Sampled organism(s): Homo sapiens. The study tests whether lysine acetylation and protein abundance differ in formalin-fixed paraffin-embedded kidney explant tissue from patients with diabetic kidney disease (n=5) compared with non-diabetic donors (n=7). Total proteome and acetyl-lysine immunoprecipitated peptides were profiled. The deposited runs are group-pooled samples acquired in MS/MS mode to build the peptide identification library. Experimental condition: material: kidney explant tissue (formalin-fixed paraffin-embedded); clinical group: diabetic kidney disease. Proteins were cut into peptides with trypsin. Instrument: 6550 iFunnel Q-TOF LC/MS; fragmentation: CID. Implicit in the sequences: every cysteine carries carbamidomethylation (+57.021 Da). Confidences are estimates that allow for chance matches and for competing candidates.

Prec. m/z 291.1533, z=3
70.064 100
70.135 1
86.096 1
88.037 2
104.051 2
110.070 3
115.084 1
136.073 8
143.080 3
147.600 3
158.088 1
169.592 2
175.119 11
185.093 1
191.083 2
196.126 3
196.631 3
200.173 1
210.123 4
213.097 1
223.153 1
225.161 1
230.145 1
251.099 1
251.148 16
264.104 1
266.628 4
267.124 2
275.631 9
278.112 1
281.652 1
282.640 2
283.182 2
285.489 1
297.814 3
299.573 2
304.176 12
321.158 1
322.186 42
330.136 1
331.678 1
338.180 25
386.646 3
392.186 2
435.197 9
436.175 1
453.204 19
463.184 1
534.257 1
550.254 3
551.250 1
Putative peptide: HLAPDYR
Confidence: 0.98
Modified residues: none
Chemical formula: C39H58N12O11
Calculated monoisotopic mass: 870.4348 Da
Explained intensity: 85%
Backbone bonds with an ion: 5 of 6
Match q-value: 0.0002
Source protein: Glycine amidinotransferase, mitochondrial (GATM, P50440)
Fragment annotation:
70.064: imm(P)
86.096: imm(L/I)
88.037: imm(D)
110.070: imm(H)
136.073: imm(Y)
158.088: y1-NH3+
169.592: y2++
175.119: y1+
210.123: b4++
223.153: a2+
251.148: b2+
266.628: y4-H2O++
267.124: y4-NH3++
275.631: y4++
304.176: b3-H2O+
321.158: y2-NH3+
322.186: b3+
338.180: y2+
435.197: y3-H2O+
436.175: y3-NH3+
453.204: y3+
534.257: b5+
550.254: y4+